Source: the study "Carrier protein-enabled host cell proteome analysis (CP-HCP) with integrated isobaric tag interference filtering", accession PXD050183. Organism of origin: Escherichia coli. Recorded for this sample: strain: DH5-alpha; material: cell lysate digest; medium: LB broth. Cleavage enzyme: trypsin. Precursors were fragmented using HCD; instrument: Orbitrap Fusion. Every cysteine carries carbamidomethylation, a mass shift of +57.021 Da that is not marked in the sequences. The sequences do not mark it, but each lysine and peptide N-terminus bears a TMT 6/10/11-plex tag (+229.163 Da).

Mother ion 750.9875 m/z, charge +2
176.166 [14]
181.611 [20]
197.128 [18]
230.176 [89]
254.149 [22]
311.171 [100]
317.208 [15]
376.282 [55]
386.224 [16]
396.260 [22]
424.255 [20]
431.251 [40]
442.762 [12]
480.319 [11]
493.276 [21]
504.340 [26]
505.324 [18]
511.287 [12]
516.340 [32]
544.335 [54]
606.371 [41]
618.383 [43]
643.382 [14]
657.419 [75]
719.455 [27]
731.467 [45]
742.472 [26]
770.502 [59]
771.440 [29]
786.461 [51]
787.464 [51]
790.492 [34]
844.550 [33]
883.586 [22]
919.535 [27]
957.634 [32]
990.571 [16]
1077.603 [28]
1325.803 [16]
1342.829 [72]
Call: SNILIINGAK
Match confidence: almost certain
Other candidates: -
Mass error: +10.9 ppm
Cleavages seen: 8 of 9
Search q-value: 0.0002
Organism: Escherichia coli
Neutral mass: 1499.960 Da
Annotation: 317.208 [b1] | 376.282 [y1] | 431.251 [b2] | 504.340 [y3] | 516.340 [a3] | 544.335 [b3] | 618.383 [y4] | 657.419 [b4] | 731.467 [y5] | 742.472 [precursor-NH3^2+] | 770.502 [b5] | 844.550 [y6] | 883.586 [b6] | 957.634 [y7]